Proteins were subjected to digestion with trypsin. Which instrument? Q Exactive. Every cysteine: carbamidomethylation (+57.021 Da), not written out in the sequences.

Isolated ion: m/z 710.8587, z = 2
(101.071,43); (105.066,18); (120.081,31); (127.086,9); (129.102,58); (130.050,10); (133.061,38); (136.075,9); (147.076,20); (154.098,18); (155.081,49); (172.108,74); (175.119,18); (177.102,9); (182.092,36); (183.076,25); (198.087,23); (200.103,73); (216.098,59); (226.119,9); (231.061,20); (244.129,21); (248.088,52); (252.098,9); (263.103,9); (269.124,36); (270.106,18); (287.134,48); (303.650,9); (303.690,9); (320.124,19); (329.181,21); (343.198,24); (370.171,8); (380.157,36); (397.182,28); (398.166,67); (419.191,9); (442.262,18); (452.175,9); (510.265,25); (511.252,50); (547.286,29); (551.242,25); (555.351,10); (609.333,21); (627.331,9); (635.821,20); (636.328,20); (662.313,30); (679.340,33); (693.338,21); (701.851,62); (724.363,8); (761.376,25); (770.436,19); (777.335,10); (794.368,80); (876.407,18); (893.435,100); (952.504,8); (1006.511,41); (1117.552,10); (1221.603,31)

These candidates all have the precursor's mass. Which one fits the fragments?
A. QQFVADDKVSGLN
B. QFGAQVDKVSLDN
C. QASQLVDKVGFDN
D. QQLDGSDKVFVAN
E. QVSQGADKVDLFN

The answer is C, QASQLVDKVGFDN. Count of matched b and y ions: 1 for A, 2 for B, 11 for C, 1 for D and 1 for E.

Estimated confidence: 99%
Peaks accounted for: 893.435 = y8, 794.368 = y7, 172.108 = a2, 200.103 = b2, 398.166 = b4-NH3, 701.851 = prec-H2O²⁺, 216.098 = int(SQ), 248.088 = y2, 511.252 = b5-NH3, 287.134 = b3, 101.071 = a1, 1006.511 = y9, 133.061 = y1, 269.124 = b3-H2O, 182.092 = b2-H2O, 679.340 = y6, 120.081 = imm. F, 1221.603 = y11, 662.313 = y6-NH3, 397.182 = b4-H2O, 510.265 = b5-H2O, 551.242 = y5, 183.076 = b2-NH3, 343.198 = int(VDK), 198.087 = int(SQ-H2O), 244.129 = int(DK), 609.333 = b6-H2O, 329.181 = int(SQL), 636.328 = b12-H2O²⁺ iso1, 231.061 = y2-NH3, 635.821 = b12-H2O²⁺, 320.124 = int(GFD), 876.407 = y8-NH3, 442.262 = int(VDKV), 270.106 = b3-NH3, 777.335 = y7-NH3, 1117.552 = y10-NH3, 419.191 = int(VGFD), 452.175 = y4, 263.103 = int(FD), 724.363 = b7-H2O, 952.504 = b9-NH3